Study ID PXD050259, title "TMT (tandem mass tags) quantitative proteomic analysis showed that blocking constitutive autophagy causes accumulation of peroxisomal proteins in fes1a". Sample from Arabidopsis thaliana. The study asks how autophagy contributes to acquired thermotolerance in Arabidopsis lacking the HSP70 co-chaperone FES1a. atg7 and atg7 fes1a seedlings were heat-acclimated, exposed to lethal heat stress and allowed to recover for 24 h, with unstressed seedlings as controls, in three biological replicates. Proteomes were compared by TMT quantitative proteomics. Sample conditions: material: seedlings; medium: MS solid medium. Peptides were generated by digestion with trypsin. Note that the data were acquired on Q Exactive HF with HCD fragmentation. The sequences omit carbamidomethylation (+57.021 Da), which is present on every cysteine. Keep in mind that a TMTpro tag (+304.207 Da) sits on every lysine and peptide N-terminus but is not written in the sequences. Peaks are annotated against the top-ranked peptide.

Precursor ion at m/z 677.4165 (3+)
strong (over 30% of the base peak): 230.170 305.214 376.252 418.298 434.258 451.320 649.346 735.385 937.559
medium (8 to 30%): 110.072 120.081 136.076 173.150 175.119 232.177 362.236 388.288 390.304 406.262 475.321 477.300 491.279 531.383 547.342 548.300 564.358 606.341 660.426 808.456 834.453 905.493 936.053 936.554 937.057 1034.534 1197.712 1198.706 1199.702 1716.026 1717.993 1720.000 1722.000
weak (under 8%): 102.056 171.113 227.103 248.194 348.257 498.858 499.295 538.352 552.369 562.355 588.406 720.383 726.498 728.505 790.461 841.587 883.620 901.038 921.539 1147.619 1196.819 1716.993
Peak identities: {"451.320": "y1", "883.620": "y2", "498.858": "y3^2", "406.262": "b1", "477.300": "b2", "606.341": "b3", "735.385": "b4", "834.453": "b5", "905.493": "b6", "1034.534": "b7", "1147.619": "b8", "790.461": "b9^2", "102.056": "imm E", "305.214": "whole tag"}
Proposed sequence: TAEEVAELKK
Reliability: high, 99%
Calculated mass: 2029.2241 Da
Mass error: +1.8 ppm
Share of listed intensity explained: 30%
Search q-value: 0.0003
Measured neutral mass: 2029.228 Da